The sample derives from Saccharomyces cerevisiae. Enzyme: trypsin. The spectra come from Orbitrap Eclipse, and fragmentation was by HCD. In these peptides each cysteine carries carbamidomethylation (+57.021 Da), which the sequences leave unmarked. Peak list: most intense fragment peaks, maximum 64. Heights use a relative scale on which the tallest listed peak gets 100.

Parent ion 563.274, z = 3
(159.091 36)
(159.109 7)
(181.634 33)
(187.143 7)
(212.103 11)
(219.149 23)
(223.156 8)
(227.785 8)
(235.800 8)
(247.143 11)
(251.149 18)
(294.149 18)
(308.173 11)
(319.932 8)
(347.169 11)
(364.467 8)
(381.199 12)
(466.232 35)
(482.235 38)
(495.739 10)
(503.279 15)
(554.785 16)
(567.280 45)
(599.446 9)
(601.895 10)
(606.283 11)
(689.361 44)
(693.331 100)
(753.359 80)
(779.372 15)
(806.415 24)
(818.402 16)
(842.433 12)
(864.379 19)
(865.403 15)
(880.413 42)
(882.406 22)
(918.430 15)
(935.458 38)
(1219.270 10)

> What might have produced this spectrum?
LHGSSPNLEWTTAM(+15.99)K
Chance of being right: 99%
Also possible: none in contention

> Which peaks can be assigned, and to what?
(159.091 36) Imm-W
(159.109 7) ?
(181.634 33) ?
(187.143 7) ?
(212.103 11) int(PN)
(219.149 23) ?
(223.156 8) a2
(227.785 8) ?
(235.800 8) ?
(247.143 11) ?
(251.149 18) b2
(294.149 18) y2
(308.173 11) b3
(319.932 8) ?
(347.169 11) b7 2+
(364.467 8) ?
(381.199 12) ?
(466.232 35) y4
(482.235 38) b5
(495.739 10) ?
(503.279 15) y5-CH4SO
(554.785 16) ?
(567.280 45) y5
(599.446 9) ?
(601.895 10) ?
(606.283 11) ?
(689.361 44) y6-CH4SO
(693.331 100) b7
(753.359 80) y6
(779.372 15) ?
(806.415 24) b8
(818.402 16) y7-CH4SO
(842.433 12) ?
(864.379 19) ?
(865.403 15) ?
(880.413 42) ?
(882.406 22) y7
(918.430 15) b9-NH3
(935.458 38) b9
(1219.270 10) ?

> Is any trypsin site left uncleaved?
No site was missed.

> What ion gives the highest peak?
That's b7 at m/z 693.331, in other words the first 7 residues (LHGSSPN), charge 1+.

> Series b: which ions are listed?
b2, b3, b5, b7, b8 and b9.